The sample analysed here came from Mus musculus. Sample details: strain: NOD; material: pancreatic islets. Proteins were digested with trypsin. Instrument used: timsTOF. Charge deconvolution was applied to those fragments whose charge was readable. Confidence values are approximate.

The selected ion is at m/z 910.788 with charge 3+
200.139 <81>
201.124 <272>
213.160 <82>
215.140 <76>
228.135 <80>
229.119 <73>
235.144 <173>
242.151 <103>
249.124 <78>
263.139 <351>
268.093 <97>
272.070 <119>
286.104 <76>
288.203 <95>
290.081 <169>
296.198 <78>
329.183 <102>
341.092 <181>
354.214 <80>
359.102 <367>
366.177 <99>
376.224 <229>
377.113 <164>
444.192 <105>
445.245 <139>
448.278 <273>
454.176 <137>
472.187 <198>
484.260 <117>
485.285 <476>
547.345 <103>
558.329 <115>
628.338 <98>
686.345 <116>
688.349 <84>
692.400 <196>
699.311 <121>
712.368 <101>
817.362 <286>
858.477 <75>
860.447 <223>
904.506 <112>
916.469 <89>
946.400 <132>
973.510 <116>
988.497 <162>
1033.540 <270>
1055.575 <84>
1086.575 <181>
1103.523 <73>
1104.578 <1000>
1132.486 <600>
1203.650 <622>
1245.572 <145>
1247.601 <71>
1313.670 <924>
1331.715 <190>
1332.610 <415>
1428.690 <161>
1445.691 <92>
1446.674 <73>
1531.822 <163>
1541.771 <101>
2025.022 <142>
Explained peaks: {"201.124": "b2", "988.497": "y8", "1103.523": "y9", "1313.670": "y11", "1428.690": "y12", "1541.771": "y13", "2025.022": "y17"}
Proposed peptide: TVFTEQPTWVIDPIDGTTNFVH(cam)R
Estimated confidence: 35%
Measured neutral mass: 2729.342 Da